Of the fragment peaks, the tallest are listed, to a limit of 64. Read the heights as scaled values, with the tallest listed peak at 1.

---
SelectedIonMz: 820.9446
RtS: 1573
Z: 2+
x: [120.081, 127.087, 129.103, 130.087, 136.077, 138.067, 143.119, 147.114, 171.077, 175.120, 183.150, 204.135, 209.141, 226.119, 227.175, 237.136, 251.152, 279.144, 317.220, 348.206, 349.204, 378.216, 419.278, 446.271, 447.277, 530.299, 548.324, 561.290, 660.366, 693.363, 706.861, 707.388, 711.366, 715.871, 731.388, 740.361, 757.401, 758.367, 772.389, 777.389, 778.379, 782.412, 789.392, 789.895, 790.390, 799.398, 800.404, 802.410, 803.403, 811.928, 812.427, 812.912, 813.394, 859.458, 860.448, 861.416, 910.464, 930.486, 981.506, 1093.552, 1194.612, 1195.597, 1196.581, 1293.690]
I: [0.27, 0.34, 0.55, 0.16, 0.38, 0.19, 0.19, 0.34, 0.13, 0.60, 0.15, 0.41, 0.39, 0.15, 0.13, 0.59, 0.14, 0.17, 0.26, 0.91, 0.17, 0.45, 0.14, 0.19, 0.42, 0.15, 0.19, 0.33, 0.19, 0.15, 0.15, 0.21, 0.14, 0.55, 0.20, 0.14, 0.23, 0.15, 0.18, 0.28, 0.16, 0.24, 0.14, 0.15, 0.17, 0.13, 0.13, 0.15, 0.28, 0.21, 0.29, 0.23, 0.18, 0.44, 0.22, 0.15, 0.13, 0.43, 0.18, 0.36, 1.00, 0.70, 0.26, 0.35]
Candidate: PLHVTYAGAAVDELGK - 99%
Mods: none | Elemental formula: C74H117N19O23 | Calculated mass: 1639.8570 Da | Intensity explained: 62% | Bond coverage: 13 of 15 | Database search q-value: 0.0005 | Organism: Homo sapiens | Neutral mass: 1639.875 Da | Specificity: one end was not made by the enzyme | Order taken from the database: P1-L2, G8-A9
Peak identities: 129.103 is y1-H2O+; 130.087 is y1-NH3+; 136.077 is imm(Y); 147.114 is y1+; 183.150 is a2+; 204.135 is y2+; 209.141 is HV-CO internal; 237.136 is HV internal; 251.152 is LH internal; 317.220 is y3+; 348.206 is b3+; 419.278 is a4+; 447.277 is b4+; 530.299 is b5-H2O+; 548.324 is b5+; 561.290 is y5+; 660.366 is y6+; 693.363 is b6-H2O+; 706.861 is y14-H2O++; 715.871 is y14++; 731.388 is y7+; 782.412 is b7+; 811.928 is parent-H2O++; 812.427 is parent-NH3++; 859.458 is y9+; 910.464 is b9+; 930.486 is y10+; 981.506 is b10+; 1093.552 is y11+; 1194.612 is y12+; 1195.597 is b12+; 1293.690 is y13+

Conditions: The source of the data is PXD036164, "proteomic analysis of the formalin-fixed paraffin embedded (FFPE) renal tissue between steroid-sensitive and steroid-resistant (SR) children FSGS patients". Sample origin: Homo sapiens. Experimental condition: material: kidney biopsy, formalin-fixed paraffin-embedded; clinical group: focal segmental glomerulosclerosis (children). The peptides come from proteins digested with trypsin. The measurements used Q Exactive HF as the mass spectrometer and HCD for fragmentation.